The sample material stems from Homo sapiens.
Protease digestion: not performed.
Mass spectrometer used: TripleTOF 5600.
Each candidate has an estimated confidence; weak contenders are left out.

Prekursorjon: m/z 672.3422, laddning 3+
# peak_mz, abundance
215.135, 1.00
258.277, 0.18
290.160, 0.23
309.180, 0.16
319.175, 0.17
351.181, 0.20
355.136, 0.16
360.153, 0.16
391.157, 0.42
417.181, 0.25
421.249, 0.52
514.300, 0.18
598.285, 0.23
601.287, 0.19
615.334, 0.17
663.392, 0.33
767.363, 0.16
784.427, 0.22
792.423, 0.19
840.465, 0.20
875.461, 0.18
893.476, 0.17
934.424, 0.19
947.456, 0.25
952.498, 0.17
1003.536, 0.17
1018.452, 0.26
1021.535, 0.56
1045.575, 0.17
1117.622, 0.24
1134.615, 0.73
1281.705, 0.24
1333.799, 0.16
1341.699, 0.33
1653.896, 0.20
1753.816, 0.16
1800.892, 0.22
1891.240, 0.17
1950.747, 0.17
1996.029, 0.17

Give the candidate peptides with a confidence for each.
AVHIIEETQLFQDFEPV
Conf.: near certain, 99%

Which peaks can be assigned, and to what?
215.135  y2
421.249  b4
663.392  b6
792.423  b7
893.476  b8
1021.535  b9
1134.615  b10
1281.705  b11
1800.892  b15
290.160  b3-H2O
875.461  b8-H2O
1003.536  b9-H2O
1117.622  b10-NH3
391.157  int FQD

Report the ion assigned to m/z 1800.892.
The ion at m/z 1800.892 is b15, corresponding to the first 15 residues (AVHIIEETQLFQDFE), charge 1+.

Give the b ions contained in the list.
b4, b6, b7, b8, b9, b10, b11 and b15.

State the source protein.
Semaphorin-4D (SEMA4D, Q92854), residues 457 to 473.

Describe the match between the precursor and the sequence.
The m/z should be 672.3422 in theory, so the error is 0.0 ppm.